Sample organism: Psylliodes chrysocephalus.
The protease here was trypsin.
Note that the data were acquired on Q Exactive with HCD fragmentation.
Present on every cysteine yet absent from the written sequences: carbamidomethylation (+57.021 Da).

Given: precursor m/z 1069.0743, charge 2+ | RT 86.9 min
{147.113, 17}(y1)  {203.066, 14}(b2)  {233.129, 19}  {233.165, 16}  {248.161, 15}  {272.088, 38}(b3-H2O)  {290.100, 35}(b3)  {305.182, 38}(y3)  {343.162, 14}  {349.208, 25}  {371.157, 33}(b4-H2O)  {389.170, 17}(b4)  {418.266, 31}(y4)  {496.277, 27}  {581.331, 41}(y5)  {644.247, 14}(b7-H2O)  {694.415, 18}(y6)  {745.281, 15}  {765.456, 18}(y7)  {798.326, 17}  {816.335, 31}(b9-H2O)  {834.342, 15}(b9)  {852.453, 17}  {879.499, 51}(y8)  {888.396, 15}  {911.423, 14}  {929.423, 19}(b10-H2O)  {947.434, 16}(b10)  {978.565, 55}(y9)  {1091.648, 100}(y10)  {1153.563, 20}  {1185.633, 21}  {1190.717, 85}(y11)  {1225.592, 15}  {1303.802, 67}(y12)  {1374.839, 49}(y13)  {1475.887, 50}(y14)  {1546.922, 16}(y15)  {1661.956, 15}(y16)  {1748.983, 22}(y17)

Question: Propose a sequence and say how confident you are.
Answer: SDSVSDATALVLVNALYLSAK
Match probability: 99%
Not ruled out: none close